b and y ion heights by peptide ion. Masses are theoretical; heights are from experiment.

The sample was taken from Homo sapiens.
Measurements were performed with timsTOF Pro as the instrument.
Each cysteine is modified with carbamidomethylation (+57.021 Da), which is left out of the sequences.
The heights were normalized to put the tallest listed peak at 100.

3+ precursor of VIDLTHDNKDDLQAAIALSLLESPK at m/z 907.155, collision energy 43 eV
244.166|23% <y2> / 328.187|58% <b3> / 331.198|23% <y3> / 460.240|29% <y4> / 535.826|47% <y10^2>
542.318|42% <b5> / 573.324|29% <y5> / 633.802|47% <b11^2> / 670.893|76% <y13^2> / 679.377|46% <b6>
686.408|41% <y6> / 690.344|62% <b12^2> / 754.373|66% <b13^2> / 773.440|52% <y7> / 789.892|66% <b14^2>
794.404|50% <b7> / 825.410|48% <b15^2> / 881.952|43% <b16^2> / 886.524|100% <y8> / 906.509|47% <y17^2>
908.447|46% <b8> / 917.471|73% <b17^2> / 957.562|71% <y9> / 974.013|20% <b18^2> / 1017.529|59% <b19^2>
1021.044|18% <y19^2> / 1036.542|27% <b9> / 1070.646|39% <y10> / 1074.071|35% <b20^2> / 1089.574|62% <y20^2>
1140.098|58% <y21^2> / 1141.683|56% <y11> / 1195.134|19% <b22^2> / 1212.720|46% <y12> / 1238.650|32% <b23^2>
1254.153|35% <y23^2> / 1266.596|27% <b11> / 1379.680|26% <b12> / 1507.739|9% <b13>

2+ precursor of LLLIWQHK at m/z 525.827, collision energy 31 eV
284.172|44% <y2> / 412.230|49% <y3> / 598.310|78% <y4> / 711.394|59% <y5> / 824.478|100% <y6>
937.562|34% <y7>

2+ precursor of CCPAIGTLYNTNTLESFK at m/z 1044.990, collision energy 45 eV
321.069|100% <b2> / 381.213|42% <y3> / 418.121|85% <b3> / 489.158|68% <b4> / 510.256|63% <y4>
602.242|58% <b5> / 623.340|25% <y5> / 659.264|32% <b6> / 724.388|52% <y6> / 838.430|51% <y7>
873.396|29% <b8> / 1053.521|54% <y9> / 1216.584|11% <y10> / 1430.716|51% <y12>

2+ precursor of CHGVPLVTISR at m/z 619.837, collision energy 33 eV
262.151|13% <y2> / 298.097|42% <b2> / 355.118|36% <b3> / 375.235|12% <y3> / 454.187|35% <b4>
476.283|19% <y4> / 551.240|12% <b5> / 575.351|4% <y5> / 664.324|4% <b6> / 688.435|9% <y6>
763.392|13% <b7> / 785.488|100% <y7> / 884.556|10% <y8> / 941.578|50% <y9> / 1064.556|4% <b10>
1078.637|6% <y10>